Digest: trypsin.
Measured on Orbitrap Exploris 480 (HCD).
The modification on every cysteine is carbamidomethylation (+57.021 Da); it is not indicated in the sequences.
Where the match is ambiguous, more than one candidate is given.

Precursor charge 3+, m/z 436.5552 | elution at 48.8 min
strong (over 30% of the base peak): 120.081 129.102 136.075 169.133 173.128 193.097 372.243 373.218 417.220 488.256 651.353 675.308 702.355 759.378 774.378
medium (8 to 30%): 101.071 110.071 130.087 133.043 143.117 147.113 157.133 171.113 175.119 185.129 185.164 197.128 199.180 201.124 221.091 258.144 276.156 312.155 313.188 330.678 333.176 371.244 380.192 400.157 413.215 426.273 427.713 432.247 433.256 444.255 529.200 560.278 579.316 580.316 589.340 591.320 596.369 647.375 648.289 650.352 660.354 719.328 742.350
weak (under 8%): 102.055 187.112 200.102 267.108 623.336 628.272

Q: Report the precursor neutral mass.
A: 1306.644 Da. Working: subtract the proton mass 1.00728 from the m/z, then multiply by 3.

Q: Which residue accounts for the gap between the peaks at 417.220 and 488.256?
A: It works out to 71.036, which fits alanine (A) (residue mass 71.037).

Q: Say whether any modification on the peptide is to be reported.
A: None.

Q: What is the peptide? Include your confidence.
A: IAQIYACAGANR
Match confidence: very strong

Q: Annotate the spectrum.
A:
101.071	imm(Q)
133.043	imm(C(cam))
136.075	imm(Y)
157.133	a2
175.119	y1
185.129	b2
313.188	b3
417.220	y4
426.273	b4
488.256	y5
589.340	b5
648.289	y6
719.328	y7
Likely also present: GYAFVGEK, 2+, precursor 435.72. Ions: y1 147.113, b2 221.091, y2 276.156, y3 333.176, y4 432.247, y5 579.316, y6 650.352